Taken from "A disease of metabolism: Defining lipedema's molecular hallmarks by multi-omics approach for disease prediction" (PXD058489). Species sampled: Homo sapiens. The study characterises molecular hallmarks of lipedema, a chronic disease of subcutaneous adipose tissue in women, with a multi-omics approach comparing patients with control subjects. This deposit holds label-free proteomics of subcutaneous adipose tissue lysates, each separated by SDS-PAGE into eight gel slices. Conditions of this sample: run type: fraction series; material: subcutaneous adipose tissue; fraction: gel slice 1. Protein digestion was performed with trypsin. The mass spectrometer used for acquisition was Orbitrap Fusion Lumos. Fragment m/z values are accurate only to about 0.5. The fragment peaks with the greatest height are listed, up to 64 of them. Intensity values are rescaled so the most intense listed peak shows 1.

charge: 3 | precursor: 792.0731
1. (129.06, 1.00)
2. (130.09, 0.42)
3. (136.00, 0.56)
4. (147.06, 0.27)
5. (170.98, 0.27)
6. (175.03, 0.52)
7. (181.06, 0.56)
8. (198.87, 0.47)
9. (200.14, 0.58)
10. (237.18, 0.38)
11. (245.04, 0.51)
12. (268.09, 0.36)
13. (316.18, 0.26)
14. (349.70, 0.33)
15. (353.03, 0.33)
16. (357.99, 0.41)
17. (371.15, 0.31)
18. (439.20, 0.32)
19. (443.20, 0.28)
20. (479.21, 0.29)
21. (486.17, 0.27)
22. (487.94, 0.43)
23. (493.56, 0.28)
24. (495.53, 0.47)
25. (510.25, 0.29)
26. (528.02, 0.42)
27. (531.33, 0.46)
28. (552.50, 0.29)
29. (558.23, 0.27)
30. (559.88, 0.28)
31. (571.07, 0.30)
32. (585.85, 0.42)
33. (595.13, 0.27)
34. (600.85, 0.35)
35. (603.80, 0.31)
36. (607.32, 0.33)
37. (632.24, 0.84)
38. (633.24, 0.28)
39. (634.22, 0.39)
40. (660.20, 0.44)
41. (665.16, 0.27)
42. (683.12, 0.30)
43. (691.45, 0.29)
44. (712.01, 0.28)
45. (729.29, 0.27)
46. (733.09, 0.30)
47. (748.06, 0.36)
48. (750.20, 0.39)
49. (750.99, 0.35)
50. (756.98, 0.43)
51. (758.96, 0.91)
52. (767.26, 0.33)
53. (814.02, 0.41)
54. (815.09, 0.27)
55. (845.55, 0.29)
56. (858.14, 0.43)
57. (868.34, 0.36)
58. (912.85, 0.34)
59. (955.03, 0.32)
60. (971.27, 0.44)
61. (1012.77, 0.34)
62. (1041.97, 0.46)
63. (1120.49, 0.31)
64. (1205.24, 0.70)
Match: M[+15.9949]PSGK[+43.0058]VAQPTITDNKDGTVTVR 0.70
Precursor neutral mass: 2373.197 Da
Annotated peaks:
y_14++: 758.96
y_6: 632.24
y_1: 175.03
b_2: 245.04
y_12++: 660.20
b_8 or y_16++: 858.14
b_14++: 750.20
b_17+++: 600.85
y_11++: 603.80
y_6 isotope: 633.24
y_7-H2O: 729.29
y_5-NH3: 558.23